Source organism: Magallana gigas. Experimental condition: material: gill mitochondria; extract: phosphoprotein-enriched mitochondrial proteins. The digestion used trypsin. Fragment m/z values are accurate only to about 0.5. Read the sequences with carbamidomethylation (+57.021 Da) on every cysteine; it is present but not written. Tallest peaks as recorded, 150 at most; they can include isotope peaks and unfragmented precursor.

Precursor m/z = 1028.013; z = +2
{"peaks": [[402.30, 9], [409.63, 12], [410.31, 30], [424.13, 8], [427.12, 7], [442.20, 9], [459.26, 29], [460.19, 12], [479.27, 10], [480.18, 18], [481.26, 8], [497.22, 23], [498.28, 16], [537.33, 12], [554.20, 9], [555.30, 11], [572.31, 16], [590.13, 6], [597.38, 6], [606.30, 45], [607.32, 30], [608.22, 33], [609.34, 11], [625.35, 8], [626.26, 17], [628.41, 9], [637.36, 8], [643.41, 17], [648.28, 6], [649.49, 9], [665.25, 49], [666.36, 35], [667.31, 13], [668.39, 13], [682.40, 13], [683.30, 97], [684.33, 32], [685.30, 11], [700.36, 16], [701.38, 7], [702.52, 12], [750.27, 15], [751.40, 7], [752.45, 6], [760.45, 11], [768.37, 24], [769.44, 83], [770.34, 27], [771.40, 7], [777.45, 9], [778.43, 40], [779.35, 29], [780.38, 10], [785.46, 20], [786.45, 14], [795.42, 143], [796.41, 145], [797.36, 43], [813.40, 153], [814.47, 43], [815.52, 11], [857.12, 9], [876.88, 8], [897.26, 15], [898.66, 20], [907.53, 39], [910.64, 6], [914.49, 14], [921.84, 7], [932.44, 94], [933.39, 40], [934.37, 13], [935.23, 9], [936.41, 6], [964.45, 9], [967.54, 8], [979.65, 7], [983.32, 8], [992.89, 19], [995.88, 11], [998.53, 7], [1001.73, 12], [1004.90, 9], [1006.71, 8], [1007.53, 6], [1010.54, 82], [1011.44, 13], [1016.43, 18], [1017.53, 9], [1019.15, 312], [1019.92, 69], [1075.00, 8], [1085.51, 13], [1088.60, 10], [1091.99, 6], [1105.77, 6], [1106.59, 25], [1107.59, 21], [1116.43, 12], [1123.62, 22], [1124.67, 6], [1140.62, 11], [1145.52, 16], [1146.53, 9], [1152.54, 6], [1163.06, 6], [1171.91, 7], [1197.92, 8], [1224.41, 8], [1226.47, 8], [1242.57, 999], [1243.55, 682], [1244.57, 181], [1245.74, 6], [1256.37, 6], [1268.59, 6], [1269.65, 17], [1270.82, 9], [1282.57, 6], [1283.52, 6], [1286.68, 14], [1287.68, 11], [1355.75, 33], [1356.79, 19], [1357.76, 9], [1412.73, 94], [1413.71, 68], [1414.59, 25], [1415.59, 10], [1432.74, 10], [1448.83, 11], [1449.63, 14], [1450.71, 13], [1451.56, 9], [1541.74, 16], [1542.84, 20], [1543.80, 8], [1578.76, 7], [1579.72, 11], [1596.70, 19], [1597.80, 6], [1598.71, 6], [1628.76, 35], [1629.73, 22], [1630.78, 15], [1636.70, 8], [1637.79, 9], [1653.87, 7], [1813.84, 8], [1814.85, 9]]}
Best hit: QLGQSEGIPNVYYFGPSAK (confidence 99%)
Elemental formula: C94H139N23O29; Bond coverage: 9 of 18; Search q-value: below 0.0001
Peak annotations: 410.31 [b4-NH3], 459.26 [y5], 460.19 [y5 13C], 497.22 [b5-NH3], 606.30 [y6], 683.30 [b7-NH3], 684.33 [b7-NH3 13C], 769.44 [y7], 770.34 [y7 13C], 785.46 [a8], 795.42 [b8-H2O], 796.41 [b8-NH3], 797.36 [b8-NH3 13C], 813.40 [b8], 814.47 [b8 13C], 907.53 [y17²⁺], 932.44 [y8], 933.39 [y8 13C], 1019.15 [p-H2O²⁺], 1106.59 [b11-NH3], 1107.59 [b11-NH3 13C], 1123.62 [b11], 1124.67 [b11 13C], 1242.57 [y11], 1243.55 [y11 13C], 1355.75 [y12], 1356.79 [y12 13C], 1412.73 [y13], 1413.71 [y13 13C], 1628.76 [y15], 1629.73 [y15 13C]